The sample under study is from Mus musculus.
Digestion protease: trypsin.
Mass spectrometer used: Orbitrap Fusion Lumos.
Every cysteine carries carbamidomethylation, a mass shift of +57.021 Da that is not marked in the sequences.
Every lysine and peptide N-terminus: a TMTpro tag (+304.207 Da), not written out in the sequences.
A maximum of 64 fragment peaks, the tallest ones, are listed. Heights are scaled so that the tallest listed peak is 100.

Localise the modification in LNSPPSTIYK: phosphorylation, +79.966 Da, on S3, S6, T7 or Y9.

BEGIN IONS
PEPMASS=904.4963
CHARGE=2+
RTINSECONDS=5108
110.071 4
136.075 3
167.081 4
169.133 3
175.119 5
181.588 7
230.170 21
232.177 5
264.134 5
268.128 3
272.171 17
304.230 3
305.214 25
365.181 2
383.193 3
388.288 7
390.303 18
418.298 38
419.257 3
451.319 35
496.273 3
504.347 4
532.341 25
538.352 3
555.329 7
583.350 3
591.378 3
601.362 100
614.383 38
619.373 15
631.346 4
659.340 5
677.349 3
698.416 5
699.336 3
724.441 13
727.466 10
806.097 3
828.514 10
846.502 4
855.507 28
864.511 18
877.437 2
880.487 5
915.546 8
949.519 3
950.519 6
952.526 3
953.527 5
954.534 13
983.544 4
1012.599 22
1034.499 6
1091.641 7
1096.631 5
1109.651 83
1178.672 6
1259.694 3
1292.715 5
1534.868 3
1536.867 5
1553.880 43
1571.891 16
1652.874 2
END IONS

The site is S3: LNS[Phospho]PPSTIYK. S3, not S6, is consistent with y5 at 915.546, y6 at 1012.599 and y7 at 1109.651. Ion evidence (y4 at 828.514, y6 at 1012.599 and y7 at 1109.651) fits S3, not T7. y2 at 614.383, y6 at 1012.599 and y7 at 1109.651 will fit S3 but will not fit Y9.

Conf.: confident
Peak assignments: 451.319 [y1], 614.383 [y2], 727.466 [y3], 828.514 [y4], 915.546 [y5], 1012.599 [y6], 1109.651 [y7], 555.329 [y7++], 418.298 [b1], 532.341 [b2], 699.336 [b3], 1091.641 [y7-H2O], 1178.672 [y8-H3PO4], 1292.715 [y9-H3PO4], 601.362 [b3-H3PO4], 698.416 [b4-H3PO4], 983.544 [b7-H3PO4], 1096.631 [b8-H3PO4], 1259.694 [b9-H3PO4], 390.303 [a1], 504.347 [a2], 855.507 [parent-H3PO4++], 383.193 [PPST internal], 496.273 [PPSTI internal], 659.340 [PPSTIY internal], 136.075 [Y immonium], 305.214 [intact tag]